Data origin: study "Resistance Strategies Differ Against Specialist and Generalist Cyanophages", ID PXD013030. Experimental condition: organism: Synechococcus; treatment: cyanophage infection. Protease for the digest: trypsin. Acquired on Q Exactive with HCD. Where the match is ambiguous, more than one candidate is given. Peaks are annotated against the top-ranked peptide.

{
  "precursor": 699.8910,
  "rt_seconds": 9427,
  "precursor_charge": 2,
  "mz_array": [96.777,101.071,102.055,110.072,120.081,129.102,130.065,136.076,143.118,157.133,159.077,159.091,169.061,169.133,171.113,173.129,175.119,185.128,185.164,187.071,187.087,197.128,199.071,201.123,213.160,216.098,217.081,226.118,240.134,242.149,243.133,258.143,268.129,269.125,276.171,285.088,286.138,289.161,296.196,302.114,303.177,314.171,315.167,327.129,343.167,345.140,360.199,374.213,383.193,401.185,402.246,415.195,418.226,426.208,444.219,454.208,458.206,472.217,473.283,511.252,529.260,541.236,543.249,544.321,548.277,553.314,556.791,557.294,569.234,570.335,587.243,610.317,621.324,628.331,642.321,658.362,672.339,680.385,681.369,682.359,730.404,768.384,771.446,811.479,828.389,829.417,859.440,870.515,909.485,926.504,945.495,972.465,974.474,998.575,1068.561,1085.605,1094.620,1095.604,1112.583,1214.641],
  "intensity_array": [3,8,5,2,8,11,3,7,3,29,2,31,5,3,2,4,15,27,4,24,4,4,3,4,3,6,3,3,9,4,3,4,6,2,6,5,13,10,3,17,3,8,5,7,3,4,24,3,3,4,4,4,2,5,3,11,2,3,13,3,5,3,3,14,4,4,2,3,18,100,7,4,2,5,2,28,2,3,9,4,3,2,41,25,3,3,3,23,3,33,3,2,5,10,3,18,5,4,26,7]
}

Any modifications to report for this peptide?
Negative.

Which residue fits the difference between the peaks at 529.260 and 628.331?
It works out to 99.071, which fits valine (V) (residue mass 99.068).

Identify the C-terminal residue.
The residue is arginine (R).

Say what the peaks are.
y1+ (175.119), y2+ (303.177), y3+ (360.199), y4+ (473.283), y5+ (544.321), y6+ (658.362), y7+ (771.446), y8+ (870.515), y9+ (998.575), y10+ (1085.605), y11+ (1214.641), b2+ (185.128), b3+ (314.171), b5+ (529.260), b6+ (628.331), b4-H2O+ (383.193), b5-H2O+ (511.252), b6-H2O+ (610.317), a2+ (157.133), internal-AIG (242.149), internal-SQV (315.167), internal-ESQ-H2O (327.129), internal-ESQ (345.140), immonium Q (101.071), immonium E (102.055)

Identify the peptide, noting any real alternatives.
ALESQVLNAIGQR
Confidence in the match: 99%
Another precursor seems to contribute: EGVWDLQPAINR, charge 2, m/z 699.36; its peaks: b2+ (187.071), b3+ (286.138), y2+ (289.161), y3+ (402.246), b4+ (472.217), y5+ (570.335), b5+ (587.243), y7+ (811.479), b7+ (828.389), y8+ (926.504), y9+ (1112.583)